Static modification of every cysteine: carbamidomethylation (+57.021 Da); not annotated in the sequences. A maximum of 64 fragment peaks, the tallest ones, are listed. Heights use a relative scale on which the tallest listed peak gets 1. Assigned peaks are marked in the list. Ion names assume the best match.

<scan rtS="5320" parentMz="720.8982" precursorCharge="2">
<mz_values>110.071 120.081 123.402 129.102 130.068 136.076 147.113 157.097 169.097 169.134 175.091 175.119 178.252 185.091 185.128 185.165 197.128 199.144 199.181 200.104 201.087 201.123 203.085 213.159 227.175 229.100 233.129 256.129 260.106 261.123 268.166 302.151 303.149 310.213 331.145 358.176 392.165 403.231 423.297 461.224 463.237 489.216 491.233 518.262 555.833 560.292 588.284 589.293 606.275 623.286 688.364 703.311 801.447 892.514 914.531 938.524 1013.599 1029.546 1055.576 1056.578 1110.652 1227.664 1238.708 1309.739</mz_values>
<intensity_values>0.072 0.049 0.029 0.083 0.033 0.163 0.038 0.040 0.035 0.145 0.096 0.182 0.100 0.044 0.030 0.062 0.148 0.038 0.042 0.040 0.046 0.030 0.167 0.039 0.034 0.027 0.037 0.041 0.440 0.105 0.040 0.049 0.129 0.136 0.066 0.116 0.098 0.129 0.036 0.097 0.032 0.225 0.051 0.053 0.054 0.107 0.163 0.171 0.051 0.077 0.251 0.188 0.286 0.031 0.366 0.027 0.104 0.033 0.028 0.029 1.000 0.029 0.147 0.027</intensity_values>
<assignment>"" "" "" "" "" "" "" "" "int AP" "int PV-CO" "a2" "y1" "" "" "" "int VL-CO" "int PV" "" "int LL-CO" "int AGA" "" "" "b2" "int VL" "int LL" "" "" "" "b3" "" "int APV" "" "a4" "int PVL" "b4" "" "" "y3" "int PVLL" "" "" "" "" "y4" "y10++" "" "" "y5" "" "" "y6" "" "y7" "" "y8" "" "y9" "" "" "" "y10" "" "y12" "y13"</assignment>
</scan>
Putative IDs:
1. MAGAPVLLVADIDR | 99%
Theoretical neutral mass: 1439.7806 Da; Bond coverage: 12 of 13; Residues the ladder does not order: I12-D13

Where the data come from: Organism(s): Moorella thermoacetica ATCC 39073. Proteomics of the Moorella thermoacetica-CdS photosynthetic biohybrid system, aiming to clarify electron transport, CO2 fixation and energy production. Protease used: trypsin. Note that the data were acquired on Orbitrap Fusion Lumos with HCD fragmentation.